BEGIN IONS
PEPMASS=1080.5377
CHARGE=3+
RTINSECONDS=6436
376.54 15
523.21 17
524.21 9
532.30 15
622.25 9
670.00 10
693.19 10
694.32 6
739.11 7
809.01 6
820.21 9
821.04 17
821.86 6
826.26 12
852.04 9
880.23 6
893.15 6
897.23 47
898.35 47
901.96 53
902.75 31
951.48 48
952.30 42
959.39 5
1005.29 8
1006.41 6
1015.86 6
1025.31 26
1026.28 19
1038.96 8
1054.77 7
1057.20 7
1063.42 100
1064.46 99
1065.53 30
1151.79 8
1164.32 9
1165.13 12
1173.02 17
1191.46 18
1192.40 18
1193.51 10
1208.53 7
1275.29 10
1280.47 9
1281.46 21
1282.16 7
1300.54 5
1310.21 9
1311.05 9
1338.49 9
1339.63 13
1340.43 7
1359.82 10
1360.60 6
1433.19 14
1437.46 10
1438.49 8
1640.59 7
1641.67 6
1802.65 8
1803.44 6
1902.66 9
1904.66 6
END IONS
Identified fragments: 523.21 = y2 +FK(tmt) | 622.25 = y3 +V | 693.19 = y4 +A | 1063.42 = y7 +PC(cam)L | 532.30 = y7 2+ | 1191.46 = y8 +Q | 1338.49 = y9 +F | 670.00 = y9 2+ | 1437.46 = y10 +V | 1038.96 = y15 2+ | 739.11 = b4 | 826.26 = b5 +S | 897.23 = b6 +A | 1164.32 = b9 +PGI | 820.21 = b13 2+ | 1802.65 = b14 +Y | 901.96 = b14 2+ | 951.48 = b15 2+ +V | 1025.31 = b16 2+ +F | 1015.86 = b16-H2O 2+ | 1208.53 = b19-H2O 2+ | 1300.54 = b21-H2O 2+ | 1438.49 = y10 iso1
Call: (tmt)-FDC(cam)SSAPGIC(cam)SDLYVFQPC(cam)LAVFK(tmt)
P(correct): 99%
PTMs: a TMT 6/10/11-plex tag on the N-terminus, carbamidomethylation on C3, carbamidomethylation on C10, carbamidomethylation on C19 and a TMT 6/10/11-plex tag on K24; Elemental formula: C141[13C]8H225N31[15N]2O41S3; Precursor mass error: +0.2 ppm; Share of listed intensity explained: 43%; Backbone bonds with an ion: 12 of 23; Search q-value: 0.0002; Source protein: DnaJ homolog subfamily C member 10 (Dnajc10, Q9DC23); Position in protein: 401-424; Protein's organism: Mus musculus; Order not shown by the fragments: F1-S4, P7-I9, C10-L13, P18-L20, F23-K24

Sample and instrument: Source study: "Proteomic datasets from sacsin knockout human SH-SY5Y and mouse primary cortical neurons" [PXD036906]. In terms of species, the sample is from Mus musculus. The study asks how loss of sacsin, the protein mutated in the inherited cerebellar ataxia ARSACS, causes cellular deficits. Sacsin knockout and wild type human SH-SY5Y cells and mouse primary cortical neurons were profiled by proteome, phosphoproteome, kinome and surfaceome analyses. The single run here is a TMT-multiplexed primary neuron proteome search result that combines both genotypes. Digestion protease: trypsin. Fragmented by CID. Expect fragment mass errors of up to 0.5 m/z.